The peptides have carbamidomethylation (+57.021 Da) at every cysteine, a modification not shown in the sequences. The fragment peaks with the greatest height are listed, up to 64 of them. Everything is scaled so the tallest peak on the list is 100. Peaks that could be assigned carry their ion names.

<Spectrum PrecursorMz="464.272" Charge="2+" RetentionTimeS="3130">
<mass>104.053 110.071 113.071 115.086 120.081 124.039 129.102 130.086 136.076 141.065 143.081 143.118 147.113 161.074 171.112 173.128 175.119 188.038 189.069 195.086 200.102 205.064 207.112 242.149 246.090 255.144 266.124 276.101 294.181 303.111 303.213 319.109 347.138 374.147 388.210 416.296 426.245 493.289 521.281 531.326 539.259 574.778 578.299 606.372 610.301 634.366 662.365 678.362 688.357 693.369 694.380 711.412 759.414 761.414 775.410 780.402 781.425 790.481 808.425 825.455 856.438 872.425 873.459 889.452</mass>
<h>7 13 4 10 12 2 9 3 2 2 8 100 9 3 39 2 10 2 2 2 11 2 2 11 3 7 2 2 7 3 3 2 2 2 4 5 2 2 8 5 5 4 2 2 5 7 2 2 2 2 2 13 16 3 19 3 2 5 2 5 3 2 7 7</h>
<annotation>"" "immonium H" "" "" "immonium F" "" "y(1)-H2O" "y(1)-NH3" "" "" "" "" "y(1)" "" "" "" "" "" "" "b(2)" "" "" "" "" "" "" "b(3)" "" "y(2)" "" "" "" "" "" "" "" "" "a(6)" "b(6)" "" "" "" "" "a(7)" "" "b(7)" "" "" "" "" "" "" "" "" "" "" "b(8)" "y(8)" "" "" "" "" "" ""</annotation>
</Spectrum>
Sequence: HGAVGVIFK
Confidence: firm, 99%
Modified residues: none; Molecular formula: C44H70N12O10; Calculated monoisotopic mass: 926.5338 Da; Bonds covered: 6 of 8; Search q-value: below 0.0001; Measured neutral mass: 926.529 Da; Order taken from the database: V4-V6
Likely also present: AVAAGMNPM[Oxidation]DLKR/3 at m/z 463.90, with b(2) 171.112, y(1) 175.119, b(3) 242.149, y(2) 303.213, y(3) 416.296, y(4) 531.326, y(5) 678.362, y(6) 775.410, y(7) 889.452

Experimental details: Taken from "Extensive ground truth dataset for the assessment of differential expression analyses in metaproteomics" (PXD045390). The digest was prepared with trypsin. Fragmentation by HCD; spectra measured on Orbitrap Exploris 480.